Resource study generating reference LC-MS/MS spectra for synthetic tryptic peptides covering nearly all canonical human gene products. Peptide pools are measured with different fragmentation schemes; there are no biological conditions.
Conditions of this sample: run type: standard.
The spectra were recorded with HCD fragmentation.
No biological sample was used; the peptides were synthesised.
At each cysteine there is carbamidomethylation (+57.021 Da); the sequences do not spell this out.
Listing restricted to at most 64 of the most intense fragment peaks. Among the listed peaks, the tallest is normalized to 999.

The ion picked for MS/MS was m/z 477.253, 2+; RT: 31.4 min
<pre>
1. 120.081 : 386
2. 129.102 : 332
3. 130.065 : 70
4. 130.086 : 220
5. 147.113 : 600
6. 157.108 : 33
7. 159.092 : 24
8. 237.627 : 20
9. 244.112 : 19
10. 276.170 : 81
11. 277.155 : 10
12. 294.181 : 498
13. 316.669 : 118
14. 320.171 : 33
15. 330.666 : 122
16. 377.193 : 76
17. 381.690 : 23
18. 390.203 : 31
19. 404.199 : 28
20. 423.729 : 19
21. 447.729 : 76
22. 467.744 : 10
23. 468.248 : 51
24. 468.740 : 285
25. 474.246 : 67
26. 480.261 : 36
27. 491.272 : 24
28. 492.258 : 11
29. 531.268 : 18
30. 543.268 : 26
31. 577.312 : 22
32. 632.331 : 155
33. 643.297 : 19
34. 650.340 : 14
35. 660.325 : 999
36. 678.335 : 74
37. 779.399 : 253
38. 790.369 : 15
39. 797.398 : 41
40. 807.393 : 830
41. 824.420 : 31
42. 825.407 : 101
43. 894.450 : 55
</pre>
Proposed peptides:
  RYGPWFK	secure, 99%
Molecular formula: C48H64N12O9 | Monoisotopic mass: 952.4919 Da | Backbone bonds with an ion: 6 of 6 | Precursor neutral mass: 952.491 Da | Stretches of unproven order: none
Fragment matches: 120.08 is F immonium, 129.10 is y1-H2O, 130.09 is y1-NH3, 147.11 is y1, 159.09 is W immonium, 237.63 is b4(2+), 276.17 is y2-H2O, 277.16 is y2-NH3, 294.18 is y2, 320.17 is b2, 330.67 is b5(2+), 377.19 is b3, 404.20 is b6(2+), 468.25 is precursor-H2O(2+), 468.74 is precursor-NH3(2+), 474.25 is b4, 480.26 is y3, 577.31 is y4, 632.33 is a5, 643.30 is b5-NH3, 660.33 is b5, 779.40 is a6, 790.37 is b6-NH3, 797.40 is y6, 807.39 is b6